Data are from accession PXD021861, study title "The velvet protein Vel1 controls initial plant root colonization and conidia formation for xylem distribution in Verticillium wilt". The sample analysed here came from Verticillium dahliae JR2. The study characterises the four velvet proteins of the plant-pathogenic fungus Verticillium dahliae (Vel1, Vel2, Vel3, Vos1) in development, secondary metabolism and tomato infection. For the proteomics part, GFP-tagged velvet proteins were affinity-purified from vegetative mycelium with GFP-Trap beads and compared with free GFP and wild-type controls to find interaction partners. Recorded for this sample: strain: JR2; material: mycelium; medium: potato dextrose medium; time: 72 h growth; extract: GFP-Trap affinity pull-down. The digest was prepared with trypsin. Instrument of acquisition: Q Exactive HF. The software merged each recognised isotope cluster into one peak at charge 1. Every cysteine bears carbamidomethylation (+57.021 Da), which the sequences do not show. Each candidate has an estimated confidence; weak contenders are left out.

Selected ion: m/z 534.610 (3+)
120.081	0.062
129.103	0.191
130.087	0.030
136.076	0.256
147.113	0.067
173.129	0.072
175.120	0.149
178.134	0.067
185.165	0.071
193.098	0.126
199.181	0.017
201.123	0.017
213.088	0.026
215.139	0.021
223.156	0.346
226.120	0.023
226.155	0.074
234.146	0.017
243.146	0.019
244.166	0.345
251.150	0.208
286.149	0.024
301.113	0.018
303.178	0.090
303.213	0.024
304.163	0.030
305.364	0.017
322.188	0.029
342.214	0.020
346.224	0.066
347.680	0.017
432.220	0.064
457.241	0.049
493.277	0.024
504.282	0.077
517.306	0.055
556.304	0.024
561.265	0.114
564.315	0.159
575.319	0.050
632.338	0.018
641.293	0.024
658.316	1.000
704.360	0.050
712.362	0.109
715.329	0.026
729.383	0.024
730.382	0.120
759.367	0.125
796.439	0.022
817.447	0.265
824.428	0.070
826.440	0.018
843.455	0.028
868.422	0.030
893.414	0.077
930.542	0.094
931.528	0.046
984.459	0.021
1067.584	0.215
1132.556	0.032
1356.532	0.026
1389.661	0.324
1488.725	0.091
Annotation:
175.120,y1
226.120,b2-NH3
243.146,b2
286.149,y2-NH3
303.178,y2
342.214,b3
432.220,y3
457.241,b4
556.304,b5
561.265,y4
641.293,y5-NH3
658.316,y5
712.362,b7-H2O
730.382,b7
759.367,y6
826.440,b8-NH3
843.455,b8
Potential peptides:
1. NKVDVSSLTPEEQR - almost certain
Mods: none | Share of listed intensity explained: 33% | Cleavages seen: 11 of 13 | Protein: mRNA stability protein (BJF96_g7107, A0A2J8CPL0) | Residues: 7-20 | Species: Verticillium dahliae | Order not fixed by the main ion series: N1-K2